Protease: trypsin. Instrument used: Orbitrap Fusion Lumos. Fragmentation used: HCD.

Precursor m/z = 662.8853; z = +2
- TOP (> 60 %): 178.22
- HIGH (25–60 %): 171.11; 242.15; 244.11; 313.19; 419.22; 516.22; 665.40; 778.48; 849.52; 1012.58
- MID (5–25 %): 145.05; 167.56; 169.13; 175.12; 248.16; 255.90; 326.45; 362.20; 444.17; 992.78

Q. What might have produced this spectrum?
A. {"VAAAYALYLTLR": "99%"}

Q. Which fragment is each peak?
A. 665.40 = y(5), 171.11 = b(2), 242.15 = b(3), 849.52 = y(7), 778.48 = y(6), 1012.58 = y(8), 313.19 = b(4), 175.12 = y(1)

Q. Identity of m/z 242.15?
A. Peak at m/z 242.15, assigned b(3): the first 3 residues (VAA), charge 1+.